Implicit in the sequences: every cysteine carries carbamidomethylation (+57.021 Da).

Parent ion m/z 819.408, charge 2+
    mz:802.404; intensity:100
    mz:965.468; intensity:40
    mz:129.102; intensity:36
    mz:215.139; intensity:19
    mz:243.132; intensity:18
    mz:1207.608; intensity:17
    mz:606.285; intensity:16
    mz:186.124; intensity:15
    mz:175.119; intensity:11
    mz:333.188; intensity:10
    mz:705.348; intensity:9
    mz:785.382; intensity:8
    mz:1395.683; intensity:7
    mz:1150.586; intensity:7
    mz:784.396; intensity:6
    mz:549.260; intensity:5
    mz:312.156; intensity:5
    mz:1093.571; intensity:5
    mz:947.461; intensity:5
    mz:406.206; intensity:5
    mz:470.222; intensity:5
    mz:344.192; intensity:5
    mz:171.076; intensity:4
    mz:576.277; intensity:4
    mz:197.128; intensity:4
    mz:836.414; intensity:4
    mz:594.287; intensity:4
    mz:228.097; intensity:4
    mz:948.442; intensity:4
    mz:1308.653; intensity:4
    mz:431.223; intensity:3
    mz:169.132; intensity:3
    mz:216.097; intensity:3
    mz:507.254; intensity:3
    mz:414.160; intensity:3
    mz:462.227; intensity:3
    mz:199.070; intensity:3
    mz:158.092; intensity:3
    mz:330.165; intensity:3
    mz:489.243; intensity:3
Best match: LESTGGKYPVGSESAR
Reliability: confident
Lower-ranked matches: none in contention
PTMs: none
Molecular formula: C69H112N20O26
Order not shown by the fragments: L1-E2, S14-A15
Annotation:
mz,ion
175.119,y(1)
333.188,y(3)
462.227,y(4)
549.260,y(5)
606.285,y(6)
705.348,y(7)
802.404,y(8)
965.468,y(9)
1093.571,y(10)
1150.586,y(11)
1207.608,y(12)
1308.653,y(13)
1395.683,y(14)
243.132,b(2)
330.165,b(3)
836.414,b(8)
158.092,y(1)-NH3
784.396,y(8)-H2O
785.382,y(8)-NH3
947.461,y(9)-H2O
948.442,y(9)-NH3
312.156,b(3)-H2O
470.222,b(5)-H2O
215.139,a(2)
169.132,PV-CO internal
186.124,GK internal
197.128,PV internal
216.097,TGG internal
344.192,TGGK internal
406.206,GGKY internal

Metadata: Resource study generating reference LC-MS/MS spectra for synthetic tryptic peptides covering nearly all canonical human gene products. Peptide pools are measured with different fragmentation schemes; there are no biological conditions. Conditions of this sample: run type: standard. The fragmentation method was HCD. No biological sample was used; the peptides were synthesised.